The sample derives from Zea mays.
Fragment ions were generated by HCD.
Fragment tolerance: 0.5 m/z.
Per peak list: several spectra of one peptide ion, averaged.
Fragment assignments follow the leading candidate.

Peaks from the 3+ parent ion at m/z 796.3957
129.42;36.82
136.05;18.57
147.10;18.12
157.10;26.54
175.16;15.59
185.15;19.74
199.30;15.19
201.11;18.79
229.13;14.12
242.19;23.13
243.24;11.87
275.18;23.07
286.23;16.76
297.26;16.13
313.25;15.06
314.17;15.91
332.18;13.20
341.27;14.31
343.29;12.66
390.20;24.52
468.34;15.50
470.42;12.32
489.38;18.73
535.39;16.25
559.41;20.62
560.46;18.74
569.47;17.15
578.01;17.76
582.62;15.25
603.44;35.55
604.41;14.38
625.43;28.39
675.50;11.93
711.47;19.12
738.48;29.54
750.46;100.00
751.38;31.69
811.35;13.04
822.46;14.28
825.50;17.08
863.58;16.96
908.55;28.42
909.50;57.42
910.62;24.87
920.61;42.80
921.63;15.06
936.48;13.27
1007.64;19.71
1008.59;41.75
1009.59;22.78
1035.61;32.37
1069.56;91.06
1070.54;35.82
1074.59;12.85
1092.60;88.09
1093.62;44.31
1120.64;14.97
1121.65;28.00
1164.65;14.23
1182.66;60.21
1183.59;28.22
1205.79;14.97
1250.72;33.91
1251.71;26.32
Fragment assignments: 147.10 y1+ | 275.18 y3+ | 313.25 b6++ | 341.27 b4-H2O+ | 390.20 y4+ | 468.34 a5+ | 489.38 y5+ | 535.39 b10++ | 603.44 y6+ | 604.41 y6+ iso1 | 625.43 b6+ | 738.48 b7+ | 750.46 y7+ | 751.38 y7+ iso1 | 825.50 b8+ or y16++ | 863.58 y8+ | 920.61 y9+ | 921.63 y9+ iso1 | 936.48 b9-H2O+ | 1035.61 y10+ | 1069.56 b10+ | 1070.54 b10+ iso1 | 1074.59 y11-H2O+ | 1092.60 y11+ | 1093.62 y11+ iso1 | 1164.65 b11-H2O+ | 1182.66 b11+ | 1183.59 b11+ iso1 | 1205.79 y12+
Top candidate: GSTLHELSEDLLGDGIFNVDGAK
Certainty: 0.99
Monoisotopic mass: 2386.1652 Da; Intensity explained: 55%; Order not fixed by the main ion series: G1-E6, S8-D10, G21-A22